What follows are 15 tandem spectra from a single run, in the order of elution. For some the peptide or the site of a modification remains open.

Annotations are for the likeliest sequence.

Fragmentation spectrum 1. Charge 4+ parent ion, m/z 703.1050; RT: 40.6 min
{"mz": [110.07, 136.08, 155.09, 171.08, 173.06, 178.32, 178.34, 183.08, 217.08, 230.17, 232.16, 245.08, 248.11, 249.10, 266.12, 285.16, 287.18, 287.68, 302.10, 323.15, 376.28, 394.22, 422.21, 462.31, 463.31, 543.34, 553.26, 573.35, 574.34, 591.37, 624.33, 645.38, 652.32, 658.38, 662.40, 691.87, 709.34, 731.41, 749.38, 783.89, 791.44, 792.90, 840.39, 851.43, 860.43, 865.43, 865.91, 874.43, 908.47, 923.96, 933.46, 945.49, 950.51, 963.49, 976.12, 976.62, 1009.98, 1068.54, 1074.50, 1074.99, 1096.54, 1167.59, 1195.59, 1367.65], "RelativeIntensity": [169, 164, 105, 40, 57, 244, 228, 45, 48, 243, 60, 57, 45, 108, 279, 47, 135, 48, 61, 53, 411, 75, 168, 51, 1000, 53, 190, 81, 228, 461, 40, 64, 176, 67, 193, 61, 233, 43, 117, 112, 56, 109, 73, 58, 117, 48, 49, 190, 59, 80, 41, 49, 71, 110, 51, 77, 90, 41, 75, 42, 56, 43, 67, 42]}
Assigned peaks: y1 +K[TMT6plex] (376.28), y2 +S (463.31), y2^2+ (232.16), y3 +Q (591.37), y4 +A (662.40), y5 +E (791.44), y7 +GD (963.49), b2 +HQ (266.12), b3 +G (323.15), b4 +V (422.21), b5 +M (553.26), b6 +V (652.32), b7 +G (709.34), b8 +M (840.39), b11^2+ +GQK[TMT6plex] (691.87), b12^2+ +D (749.38), b13^2+ +S (792.90), b14^2+ +Y (874.43), b15^2+ +V (923.96), b17^2+ +GD (1009.98), b18^2+ +E (1074.50), y3-H2O (573.35), y3-NH3 (574.34), y3-H2O^2+ (287.18), y3-NH3^2+ (287.68), y4-NH3 (645.38), y7-H2O (945.49), b2-H2O (248.11), b2-NH3 (249.10), b13-H2O^2+ (783.89), b14-H2O^2+ (865.43), b14-NH3^2+ (865.91), a4 (394.22), a6 (624.33), internal-GD (173.06), internal-DE-CO (217.08), internal-DE (245.08), internal-QGV (285.16), internal-GDE (302.10), internal-GQK[TMT6plex] (543.34), internal-GQK[TMT6plex]D (658.38), imm. H (110.07), imm. Y (136.08), intact tag (230.17)
Putative IDs:
  HQGVMVGMGQK[TMT6plex]DSYVGDEAQSK[TMT6plex] (confidence 0.99)

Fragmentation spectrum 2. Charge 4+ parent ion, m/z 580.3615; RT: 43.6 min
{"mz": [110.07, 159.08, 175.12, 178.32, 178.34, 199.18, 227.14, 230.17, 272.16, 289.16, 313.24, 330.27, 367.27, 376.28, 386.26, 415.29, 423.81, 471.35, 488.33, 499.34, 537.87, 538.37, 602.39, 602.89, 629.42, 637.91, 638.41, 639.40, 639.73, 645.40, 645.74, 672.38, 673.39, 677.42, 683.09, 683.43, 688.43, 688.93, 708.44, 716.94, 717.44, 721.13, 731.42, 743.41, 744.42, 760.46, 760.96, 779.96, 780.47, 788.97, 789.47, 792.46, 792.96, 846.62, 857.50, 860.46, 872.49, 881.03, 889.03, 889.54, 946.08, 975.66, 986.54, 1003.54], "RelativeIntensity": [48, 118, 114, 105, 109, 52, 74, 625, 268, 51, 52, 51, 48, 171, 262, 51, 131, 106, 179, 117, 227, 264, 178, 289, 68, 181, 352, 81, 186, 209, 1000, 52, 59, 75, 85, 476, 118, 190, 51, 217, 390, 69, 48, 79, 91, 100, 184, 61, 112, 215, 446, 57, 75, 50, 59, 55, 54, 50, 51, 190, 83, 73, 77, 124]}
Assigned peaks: y1 +K[TMT6plex] (376.28), y2^2+ +K[TMT6plex] (367.27), y3 +L (846.62), y3^2+ (423.81), y4 +E (975.66), y4^2+ (488.33), y5^2+ +V (537.87), y6^2+ +E (602.39), y7^2+ +A (637.91), y8^2+ +T (688.43), y9^2+ +G (716.94), y10^2+ +S (760.46), y11^2+ +G (788.97), y12^3+ +K[TMT6plex] (645.40), y13^3+ +I (683.09), b2 +TG (159.08), b3 +L (272.16), y11-H2O^2+ (779.96), intact tag (230.17), y5^2+ 13C (538.37), y8^2+ 13C (688.93), y11-H2O^2+ 13C (780.47)
Putative IDs:
  TGLIK[TMT6plex]GSGTAEVELK[TMT6plex]K[TMT6plex] (confidence 0.99)

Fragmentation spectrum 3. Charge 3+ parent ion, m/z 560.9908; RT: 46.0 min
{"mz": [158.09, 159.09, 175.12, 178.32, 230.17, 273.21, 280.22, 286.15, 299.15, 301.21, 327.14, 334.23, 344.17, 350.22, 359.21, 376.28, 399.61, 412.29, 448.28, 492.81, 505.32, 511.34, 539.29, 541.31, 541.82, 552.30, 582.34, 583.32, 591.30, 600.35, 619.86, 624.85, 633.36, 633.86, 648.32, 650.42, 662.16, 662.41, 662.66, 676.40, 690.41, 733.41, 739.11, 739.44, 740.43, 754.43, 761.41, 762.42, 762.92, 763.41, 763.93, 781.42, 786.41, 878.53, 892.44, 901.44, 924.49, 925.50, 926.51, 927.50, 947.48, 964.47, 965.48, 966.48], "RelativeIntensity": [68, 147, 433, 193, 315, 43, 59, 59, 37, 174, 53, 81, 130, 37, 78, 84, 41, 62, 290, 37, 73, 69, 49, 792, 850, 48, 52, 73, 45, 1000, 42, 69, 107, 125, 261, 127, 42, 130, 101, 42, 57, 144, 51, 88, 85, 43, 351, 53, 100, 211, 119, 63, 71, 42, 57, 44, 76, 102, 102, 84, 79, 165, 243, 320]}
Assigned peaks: y1 +R (175.12), y5 (600.35), y7 +AD (786.41), y8 +D (901.44), b1 +[TMT6plex]-A (301.21), b3 +PL (511.34), b4^2+ +R (334.23), b6^2+ +LD (448.28), b8^2+ +AD (541.31), b10^2+ +PS (633.36), y1-NH3 (158.09), y2-NH3 (286.15), y5-NH3 (583.32), b4-NH3 (650.42), b6-NH3 (878.53), a1 (273.21), intact tag (230.17), b8^2+ 13C (541.82), b10^2+ 13C (633.86)
Putative IDs:
  [TMT6plex]-APLRLDADPSLQR (confidence 0.99)

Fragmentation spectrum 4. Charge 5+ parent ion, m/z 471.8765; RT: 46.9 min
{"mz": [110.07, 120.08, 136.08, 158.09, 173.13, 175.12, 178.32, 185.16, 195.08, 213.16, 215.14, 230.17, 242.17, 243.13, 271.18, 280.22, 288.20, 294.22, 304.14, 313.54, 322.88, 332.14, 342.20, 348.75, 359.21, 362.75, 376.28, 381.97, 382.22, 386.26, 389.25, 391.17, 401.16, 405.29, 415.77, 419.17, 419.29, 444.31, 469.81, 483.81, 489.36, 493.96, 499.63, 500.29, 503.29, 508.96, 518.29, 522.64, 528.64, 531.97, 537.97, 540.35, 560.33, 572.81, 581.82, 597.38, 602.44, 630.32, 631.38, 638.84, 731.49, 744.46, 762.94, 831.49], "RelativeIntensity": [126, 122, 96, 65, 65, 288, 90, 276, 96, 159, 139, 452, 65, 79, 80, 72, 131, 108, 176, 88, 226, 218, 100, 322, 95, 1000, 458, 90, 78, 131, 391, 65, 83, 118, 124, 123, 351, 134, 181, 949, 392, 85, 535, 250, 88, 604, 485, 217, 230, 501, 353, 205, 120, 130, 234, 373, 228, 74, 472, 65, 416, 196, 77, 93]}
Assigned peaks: y1 +R (175.12), y2 +L (288.20), y3 +T (389.25), y4 +E (518.29), y5 +I (631.38), y6 +I (744.46), y7 +S (831.49), y10^2+ +PD[Dehydrated]H (581.82), y11^2+ +N (638.84), b1^2+ +[TMT6plex]-K[TMT6plex] (294.22), b2^2+ +H (362.75), b2^3+ (242.17), b3^2+ +L (419.29), b4^2+ +E (483.81), b4^3+ (322.88), b5^2+ +I (540.35), b6^2+ +N (597.38), b9^2+ +PD[Dehydrated]H (762.94), b9^3+ (508.96), b10^3+ +S (537.97), y1-NH3 (158.09), y2-NH3 (271.18), y4-H2O (500.29), y10-H2O^2+ (572.81), y11-NH3^2+ (630.32), internal-PD[Dehydrated] (195.08), internal-TL (215.14), internal-LE (243.13), internal-PD[Dehydrated]H (332.14), internal-PD[Dehydrated]HS (419.17), imm. H (110.07), intact tag (230.17)
Putative IDs:
  [TMT6plex]-K[TMT6plex]HLEINPD[Dehydrated]HSIIETLR (confidence 0.85)

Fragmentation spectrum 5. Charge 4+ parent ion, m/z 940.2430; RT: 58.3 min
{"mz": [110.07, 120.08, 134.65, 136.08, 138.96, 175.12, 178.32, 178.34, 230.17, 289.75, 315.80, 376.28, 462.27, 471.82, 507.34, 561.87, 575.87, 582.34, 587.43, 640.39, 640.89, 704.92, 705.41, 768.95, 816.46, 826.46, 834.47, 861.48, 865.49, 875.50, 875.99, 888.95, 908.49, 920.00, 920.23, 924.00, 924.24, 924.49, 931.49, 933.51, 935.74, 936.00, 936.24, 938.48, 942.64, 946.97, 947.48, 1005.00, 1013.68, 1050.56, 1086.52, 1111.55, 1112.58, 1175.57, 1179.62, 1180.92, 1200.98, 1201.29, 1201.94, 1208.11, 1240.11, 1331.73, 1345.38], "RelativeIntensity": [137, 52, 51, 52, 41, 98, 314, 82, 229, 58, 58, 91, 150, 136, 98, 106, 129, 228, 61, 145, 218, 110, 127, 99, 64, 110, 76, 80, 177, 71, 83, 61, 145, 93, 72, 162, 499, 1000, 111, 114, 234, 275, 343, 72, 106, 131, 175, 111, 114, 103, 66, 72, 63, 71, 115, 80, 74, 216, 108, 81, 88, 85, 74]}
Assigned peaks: y1 +R (175.12), y4 +SIS (462.27), y14^2+ (946.97), y17^2+ +N[Deamidated]VD (1111.55), y18^2+ +Q (1175.57), b1 +[TMT6plex]-K[TMT6plex] (587.43), b4 +LLE (942.64), b4^2+ (471.82), b5 +A (1013.68), b5^2+ (507.34), b6^2+ +H (575.87), b7^2+ +E (640.39), b8^2+ +E (704.92), b9^2+ +Q (768.95), b10^2+ +N[Deamidated] (826.46), b11^2+ +V (875.99), b12^2+ +D (933.51), y14-NH3^2+ (938.48), b12-H2O^2+ (924.49), b17-H2O^2+ (1208.11), p-H2O^4+ (935.74), p-NH3^4+ (936.00), imm. H (110.07), imm. Y (136.08), intact tag (230.17), b7^2+ 13C (640.89), p-NH3^4+ 13C (936.24), y14^2+ 13C (947.48)
Putative IDs:
  [TMT6plex]-K[TMT6plex]LLEAHEEQN[Deamidated]VDSYTESVK[TMT6plex]EYDSISR (confidence 0.60)
  [TMT6plex]-K[TMT6plex]LLEAHEEQNVDSYTESVK[TMT6plex]EYDSISR with an M+1 precursor (confidence 0.25)
A deamidated peptide is hard to tell from a heavier isotope of the unmodified one.

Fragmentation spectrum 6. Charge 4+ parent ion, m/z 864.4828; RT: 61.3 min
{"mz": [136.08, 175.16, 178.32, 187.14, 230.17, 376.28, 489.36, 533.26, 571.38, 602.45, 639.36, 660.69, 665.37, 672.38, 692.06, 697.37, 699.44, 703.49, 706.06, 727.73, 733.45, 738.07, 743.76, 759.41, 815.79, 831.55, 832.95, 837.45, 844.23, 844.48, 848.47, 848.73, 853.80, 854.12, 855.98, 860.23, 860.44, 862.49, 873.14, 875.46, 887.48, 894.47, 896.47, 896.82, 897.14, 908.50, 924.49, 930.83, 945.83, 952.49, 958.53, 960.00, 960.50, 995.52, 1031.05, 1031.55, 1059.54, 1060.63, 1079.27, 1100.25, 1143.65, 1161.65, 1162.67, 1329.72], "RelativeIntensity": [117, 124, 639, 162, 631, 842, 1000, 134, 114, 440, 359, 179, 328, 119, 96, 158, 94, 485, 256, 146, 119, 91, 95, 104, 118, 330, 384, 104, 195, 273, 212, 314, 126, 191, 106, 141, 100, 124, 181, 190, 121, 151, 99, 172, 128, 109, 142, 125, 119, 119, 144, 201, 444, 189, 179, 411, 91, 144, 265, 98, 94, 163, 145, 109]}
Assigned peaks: y1 +K[TMT6plex] (376.28), y2 +L (489.36), y3 +I (602.45), y4 +T (703.49), y6 +GA (831.55), y8 +ND (1060.63), y9 +T (1161.65), b3 +[TMT6plex]-GMD (533.26), b8^2+ (697.37), b12^3+ (660.69), y9-H2O (1143.65), b8-CH4SO (1329.72), b11-NH3^2+ (924.49), b13-H2O^2+ (1031.05), b13-NH3^2+ (1031.55), intact tag (230.17)
Putative IDs:
  [TMT6plex]-GMDK[TMT6plex]M[Oxidation]IQDGK[TMT6plex]GDVTITNDGATILK[TMT6plex] with an M+1 precursor (confidence 0.85)

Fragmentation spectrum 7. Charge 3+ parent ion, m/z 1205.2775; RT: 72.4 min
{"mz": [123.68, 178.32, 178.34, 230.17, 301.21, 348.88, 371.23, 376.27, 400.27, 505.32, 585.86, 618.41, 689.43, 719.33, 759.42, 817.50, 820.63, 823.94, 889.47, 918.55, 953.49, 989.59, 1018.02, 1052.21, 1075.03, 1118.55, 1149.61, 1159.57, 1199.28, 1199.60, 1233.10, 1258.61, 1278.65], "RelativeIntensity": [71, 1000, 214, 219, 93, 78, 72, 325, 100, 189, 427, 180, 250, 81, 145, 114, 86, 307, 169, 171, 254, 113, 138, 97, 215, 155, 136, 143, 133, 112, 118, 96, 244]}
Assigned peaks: y1 +K[TMT6plex] (376.27), y2 +E (505.32), y3 +L (618.41), y4 +A (689.43), y5 +Q (817.50), y6 +T (918.55), y7 +A (989.59), y8 +C[Carbamidomethyl] (1149.61), y9 +E (1278.65), b1 +[TMT6plex]-A (301.21), b2 +V (400.27), b7^2+ (585.86), b10^2+ +MSE (759.42), b11^2+ +E (823.94), b12^2+ +M (889.47), b13^2+ +Q (953.49), b15^2+ +QD (1075.03), b16^2+ +S (1118.55), b17-NH3^2+ (1159.57), p-NH3^3+ (1199.28), intact tag (230.17)
Putative IDs:
  [TMT6plex]-AVIK[TMT6plex]NADMSEEMQQDSVEC[Carbamidomethyl]ATQALEK[TMT6plex] with an M+1 precursor (confidence 0.99)

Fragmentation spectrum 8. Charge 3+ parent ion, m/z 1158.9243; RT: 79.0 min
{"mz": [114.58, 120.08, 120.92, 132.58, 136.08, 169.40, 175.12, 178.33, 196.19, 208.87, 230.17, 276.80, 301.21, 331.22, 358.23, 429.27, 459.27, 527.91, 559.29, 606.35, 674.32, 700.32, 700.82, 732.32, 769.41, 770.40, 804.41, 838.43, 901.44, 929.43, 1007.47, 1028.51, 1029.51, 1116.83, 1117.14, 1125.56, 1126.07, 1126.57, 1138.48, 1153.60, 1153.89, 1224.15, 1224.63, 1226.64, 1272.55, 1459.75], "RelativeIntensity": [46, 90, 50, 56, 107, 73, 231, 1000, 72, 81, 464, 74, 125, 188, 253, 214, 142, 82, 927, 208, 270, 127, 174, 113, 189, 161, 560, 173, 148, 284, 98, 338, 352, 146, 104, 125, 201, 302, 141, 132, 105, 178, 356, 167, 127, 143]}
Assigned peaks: y1 +R (175.12), y5 (559.29), y6 +N[Deamidated] (674.32), y9 +AYV (1007.47), b1 +[TMT6plex]-Q (358.23), b2 +T (459.27), b3 +F (606.35), b4 +Y (769.41), b5 +C[Carbamidomethyl] (929.43), b6 +V (1028.51), b7 +P (1125.56), b8 +V (1224.63), a5 (901.44), imm. F (120.08), imm. Y (136.08), intact tag (230.17), b6 13C (1029.51)
Putative IDs:
  [TMT6plex]-QTFYC[Carbamidomethyl]VPVPGESTWVK[TMT6plex]EAYVN[Deamidated]ANQAR with an M+1 precursor (confidence 0.90)

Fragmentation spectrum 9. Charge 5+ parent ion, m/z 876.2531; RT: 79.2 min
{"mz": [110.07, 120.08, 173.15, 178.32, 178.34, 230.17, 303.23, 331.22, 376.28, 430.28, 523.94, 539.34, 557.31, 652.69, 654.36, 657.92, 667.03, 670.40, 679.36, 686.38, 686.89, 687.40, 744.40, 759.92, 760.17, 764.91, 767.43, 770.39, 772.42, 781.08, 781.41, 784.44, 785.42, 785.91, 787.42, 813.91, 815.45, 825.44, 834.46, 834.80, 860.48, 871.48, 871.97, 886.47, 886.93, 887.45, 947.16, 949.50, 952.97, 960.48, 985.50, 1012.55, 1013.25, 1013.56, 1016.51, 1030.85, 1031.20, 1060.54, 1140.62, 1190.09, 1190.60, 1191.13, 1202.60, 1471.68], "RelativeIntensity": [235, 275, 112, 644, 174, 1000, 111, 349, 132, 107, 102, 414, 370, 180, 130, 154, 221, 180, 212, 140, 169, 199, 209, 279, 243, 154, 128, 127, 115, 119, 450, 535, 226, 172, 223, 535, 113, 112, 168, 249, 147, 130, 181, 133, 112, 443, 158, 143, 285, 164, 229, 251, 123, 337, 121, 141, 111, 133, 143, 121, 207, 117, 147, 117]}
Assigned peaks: y1 +K[TMT6plex] (376.28), y2 +Y (539.34), y3 +D (654.36), y7^2+ (679.36), y9^3+ +PD (523.94), y10^2+ +G (813.91), y11^2+ +F (887.45), y12^2+ +M (952.97), y16^2+ (1190.09), b1 +[TMT6plex]-T (331.22), b3 +PE (557.31), b4 +L (670.40), b5 +N (784.44), b7 +LD (1012.55), b8 +Q (1140.62), b11^2+ +FHD (770.39), a1 (303.23), imm. H (110.07), imm. F (120.08), intact tag (230.17), b7 13C (1013.56), y16^2+ 13C (1190.60)
Putative IDs:
  [TMT6plex]-TPELNLDQFHDK[TMT6plex]TPYTIMFGPDK[TMT6plex]C[Carbamidomethyl]GEDYK[TMT6plex] with an M+1 precursor (confidence 0.99)

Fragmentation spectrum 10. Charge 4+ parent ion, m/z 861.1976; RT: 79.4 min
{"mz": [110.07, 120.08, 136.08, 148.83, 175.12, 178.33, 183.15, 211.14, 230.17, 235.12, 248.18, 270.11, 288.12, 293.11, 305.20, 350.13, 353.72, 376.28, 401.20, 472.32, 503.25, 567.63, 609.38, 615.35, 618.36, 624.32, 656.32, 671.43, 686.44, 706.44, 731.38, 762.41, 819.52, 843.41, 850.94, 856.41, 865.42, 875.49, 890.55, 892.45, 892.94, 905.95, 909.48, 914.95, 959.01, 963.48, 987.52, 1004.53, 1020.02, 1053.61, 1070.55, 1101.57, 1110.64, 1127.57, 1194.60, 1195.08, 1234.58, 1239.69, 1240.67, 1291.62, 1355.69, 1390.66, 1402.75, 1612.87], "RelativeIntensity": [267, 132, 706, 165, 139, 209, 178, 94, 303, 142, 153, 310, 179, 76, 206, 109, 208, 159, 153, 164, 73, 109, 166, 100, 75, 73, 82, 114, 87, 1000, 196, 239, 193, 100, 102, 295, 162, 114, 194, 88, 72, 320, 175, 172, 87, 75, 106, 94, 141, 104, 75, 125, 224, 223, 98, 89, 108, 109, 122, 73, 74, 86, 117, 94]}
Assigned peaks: y1 +R (175.12), y4 +AIL (472.32), y5 +H (609.38), y5^2+ (305.20), y6 +P (706.44), y6^2+ (353.72), y7 +L (819.52), y8 +A (890.55), y9 +Y (1053.61), y10 +G (1110.64), y11 +E (1239.69), y12 +Y (1402.75), y14 +PI (1612.87), b15^2+ (865.42), b16^2+ +V (914.95), b17^2+ +P (963.48), b18^2+ +I (1020.02), b19^2+ +Y (1101.57), b21^2+ +EG (1194.60), b15-H2O^2+ (856.41), internal-PI-CO (183.15), internal-PI (211.14), internal-PH (235.12), internal-YE (293.11), internal-YEG (350.13), internal-PIYE (503.25), imm. H (110.07), imm. Y (136.08), intact tag (230.17)
Putative IDs:
  [TMT6plex]-TTGIVM[Oxidation]DSGDGVTHIVPIYEGYALPHAILR with an M+1 precursor (confidence 0.90)

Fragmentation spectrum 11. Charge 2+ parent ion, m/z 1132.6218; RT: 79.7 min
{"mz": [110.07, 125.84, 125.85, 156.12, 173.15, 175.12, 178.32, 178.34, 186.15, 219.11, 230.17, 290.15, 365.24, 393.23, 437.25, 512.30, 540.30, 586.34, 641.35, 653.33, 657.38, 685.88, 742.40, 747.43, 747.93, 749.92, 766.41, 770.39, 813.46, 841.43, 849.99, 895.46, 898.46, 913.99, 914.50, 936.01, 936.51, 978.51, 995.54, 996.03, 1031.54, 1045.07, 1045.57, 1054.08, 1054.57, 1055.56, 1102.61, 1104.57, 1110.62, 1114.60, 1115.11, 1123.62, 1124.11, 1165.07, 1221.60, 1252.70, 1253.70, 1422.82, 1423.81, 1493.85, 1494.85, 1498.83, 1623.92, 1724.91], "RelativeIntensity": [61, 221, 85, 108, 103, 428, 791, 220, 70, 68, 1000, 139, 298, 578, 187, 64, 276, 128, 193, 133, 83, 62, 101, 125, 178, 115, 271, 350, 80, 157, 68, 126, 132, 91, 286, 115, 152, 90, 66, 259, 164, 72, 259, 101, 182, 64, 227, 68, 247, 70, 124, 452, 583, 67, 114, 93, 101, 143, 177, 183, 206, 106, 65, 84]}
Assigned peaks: y1 +R (175.12), y3 +YV (437.25), y5 +SE (653.33), y6 +L (766.41), y7 +E (895.46), y8 +K[TMT6plex] (1252.70), y10 +GL (1422.82), y11 +A (1493.85), y11^2+ (747.43), y14^2+ +FTE (936.01), b1 +[TMT6plex]-Y (393.23), b2 +F (540.30), b3 +T (641.35), b4 +E (770.39), b5 +A (841.43), b6 +G (898.46), b12^2+ (913.99), b13^2+ +Y (995.54), b14^2+ +V (1045.07), a1 (365.24), a2 (512.30), p-NH3^2+ (1123.62), intact tag (230.17), y11^2+ 13C (747.93), b12^2+ 13C (914.50), y14^2+ 13C (936.51), b13^2+ 13C (996.03), b14^2+ 13C (1045.57), y8 13C (1253.70), y10 13C (1423.81), y11 13C (1494.85)
Putative IDs:
  [TMT6plex]-YFTEAGLK[TMT6plex]ELSEYVR with an M+1 precursor (confidence 0.99)

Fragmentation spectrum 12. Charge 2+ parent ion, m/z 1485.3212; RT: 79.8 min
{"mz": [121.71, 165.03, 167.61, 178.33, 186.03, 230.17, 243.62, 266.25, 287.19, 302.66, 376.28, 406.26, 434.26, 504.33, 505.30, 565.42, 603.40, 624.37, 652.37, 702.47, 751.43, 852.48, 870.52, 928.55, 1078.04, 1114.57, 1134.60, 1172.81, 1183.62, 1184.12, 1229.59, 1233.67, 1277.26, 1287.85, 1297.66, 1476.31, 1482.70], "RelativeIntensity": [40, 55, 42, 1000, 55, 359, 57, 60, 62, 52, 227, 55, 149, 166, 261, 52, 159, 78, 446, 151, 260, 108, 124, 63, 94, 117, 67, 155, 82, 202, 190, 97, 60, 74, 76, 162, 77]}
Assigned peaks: y1 +K[TMT6plex] (376.28), y2 +Q (504.33), y3 +V (603.40), y4 +V (702.47), y6 +K[TMT6plex]I (1172.81), y11^2+ (870.52), b1 +[TMT6plex]-G (287.19), b2 +F (434.26), b3 +A (505.30), b4 +F (652.37), b5 +V (751.43), b6 +T (852.48), b8 +FD (1114.57), b17^2+ (1183.62), a2 (406.26), a4 (624.37), p-NH3^2+ (1476.31), intact tag (230.17), b17^2+ 13C (1184.12)
Putative IDs:
  [TMT6plex]-GFAFVTFDDHDTVDK[TMT6plex]IVVQK[TMT6plex] with an M+1 precursor (confidence 0.99)

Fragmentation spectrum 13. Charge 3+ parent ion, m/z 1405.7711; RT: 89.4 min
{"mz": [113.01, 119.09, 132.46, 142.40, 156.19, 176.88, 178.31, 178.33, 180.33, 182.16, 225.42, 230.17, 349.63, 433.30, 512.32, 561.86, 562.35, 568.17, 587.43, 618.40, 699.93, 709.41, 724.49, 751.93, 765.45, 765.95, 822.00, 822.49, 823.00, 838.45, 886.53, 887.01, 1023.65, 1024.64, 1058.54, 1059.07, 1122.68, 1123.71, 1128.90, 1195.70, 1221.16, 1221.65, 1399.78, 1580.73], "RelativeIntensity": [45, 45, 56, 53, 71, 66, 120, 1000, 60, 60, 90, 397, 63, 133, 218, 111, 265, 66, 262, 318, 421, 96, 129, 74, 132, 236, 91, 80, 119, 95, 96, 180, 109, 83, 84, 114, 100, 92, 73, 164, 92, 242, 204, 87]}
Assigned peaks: y2 +GK[TMT6plex] (433.30), y4 +FE (709.41), y5 +E (838.45), y6 +K[TMT6plex] (1195.70), y16^2+ (1221.16), b1 +[TMT6plex]-K[TMT6plex] (587.43), b2 +H (724.49), b5 +GLE (1023.65), b5^2+ (512.32), b6^2+ +V (561.86), b7^2+ +I (618.40), b8^2+ +Y (699.93), b9^2+ +M (765.45), b10^2+ +I (822.00), internal-DEYC[Carbamidomethyl] (568.17), intact tag (230.17), b9^2+ 13C (765.95)
Putative IDs:
  [TMT6plex]-K[TMT6plex]HGLEVIYMIEPIDEYC[Carbamidomethyl]VQQLK[TMT6plex]EFEGK[TMT6plex] with an M+3 precursor (confidence 0.98)

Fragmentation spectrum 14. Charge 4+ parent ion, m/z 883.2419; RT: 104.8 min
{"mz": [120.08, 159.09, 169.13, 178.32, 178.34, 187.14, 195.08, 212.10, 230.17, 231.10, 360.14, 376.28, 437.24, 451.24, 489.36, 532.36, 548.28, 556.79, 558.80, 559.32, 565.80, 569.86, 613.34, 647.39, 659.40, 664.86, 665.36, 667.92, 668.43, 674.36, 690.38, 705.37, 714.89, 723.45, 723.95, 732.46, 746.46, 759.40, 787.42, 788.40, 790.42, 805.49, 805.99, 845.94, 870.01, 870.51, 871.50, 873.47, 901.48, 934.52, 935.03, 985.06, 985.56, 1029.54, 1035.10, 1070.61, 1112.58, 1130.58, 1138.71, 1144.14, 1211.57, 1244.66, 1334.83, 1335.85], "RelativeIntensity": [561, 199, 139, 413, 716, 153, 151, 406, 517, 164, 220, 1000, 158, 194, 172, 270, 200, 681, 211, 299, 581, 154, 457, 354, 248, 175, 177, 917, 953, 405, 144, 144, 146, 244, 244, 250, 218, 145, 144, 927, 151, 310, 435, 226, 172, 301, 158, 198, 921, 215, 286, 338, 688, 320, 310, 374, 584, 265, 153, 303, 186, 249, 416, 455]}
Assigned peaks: y1 +K[TMT6plex] (376.28), y2 +L (489.36), y5 +YK[TMT6plex]E (1138.71), y5^2+ (569.86), y7 +PV (1334.83), y7^2+ (667.92), y9^2+ +FQ (805.49), y10^2+ +E (870.01), y11^2+ +E (934.52), y12^2+ +T (985.06), b3 +[TMT6plex]-LSE (559.32), b4 +N[Deamidated] (674.36), b5 +N (788.40), b6 +I (901.48), b7 +Q (1029.54), b8 +T (1130.58), y8-NH3^2+ (723.45), b8-H2O (1112.58), internal-TEE (360.14), imm. F (120.08), intact tag (230.17), y7^2+ 13C (668.43), y8-NH3^2+ 13C (723.95), y9^2+ 13C (805.99), y10^2+ 13C (870.51), y11^2+ 13C (935.03), y12^2+ 13C (985.56), y7 13C (1335.85)
Putative IDs:
  [TMT6plex]-LSEN[Deamidated]NIQTIFAVTEEFQPVYK[TMT6plex]ELK[TMT6plex] with an M+1 precursor (confidence 0.90)

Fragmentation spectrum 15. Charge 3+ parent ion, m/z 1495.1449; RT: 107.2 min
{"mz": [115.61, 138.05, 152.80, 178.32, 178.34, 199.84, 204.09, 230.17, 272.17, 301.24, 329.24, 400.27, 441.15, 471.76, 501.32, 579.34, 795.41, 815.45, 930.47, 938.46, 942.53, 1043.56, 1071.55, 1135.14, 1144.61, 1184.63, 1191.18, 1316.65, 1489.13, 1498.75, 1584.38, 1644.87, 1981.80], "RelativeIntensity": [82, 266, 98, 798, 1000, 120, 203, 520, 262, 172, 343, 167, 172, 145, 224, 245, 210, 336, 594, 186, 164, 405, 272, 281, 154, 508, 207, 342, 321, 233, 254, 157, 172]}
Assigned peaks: y2 +PR (272.17), y5 +GLH (579.34), y7 +SE (795.41), y9 +YI (1071.55), y10 +L (1184.63), y13 +QAD (1498.75), y19^2+ (1191.18), b1 +[TMT6plex]-V (329.24), b2 +A (400.27), b3 +T (501.32), b6 +AQD (815.45), b7 +D (930.47), b8 +I (1043.56), b9 +T (1144.61), b11 +GD (1316.65), a1 (301.24), p-NH3^3+ (1489.13), intact tag (230.17)
Putative IDs:
  [TMT6plex]-VATAQDDITGDGTTSNVLIIGELLK[TMT6plex]QADLYISEGLHPR with an M+1 precursor (confidence 0.85)

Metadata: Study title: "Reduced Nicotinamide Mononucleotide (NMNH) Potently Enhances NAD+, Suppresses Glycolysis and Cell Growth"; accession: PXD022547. The sample comes from Homo sapiens. Sample conditions: material: cultured cells. Digestion protease: trypsin. Peptides were fragmented with HCD and the spectra were recorded on Orbitrap Fusion Lumos.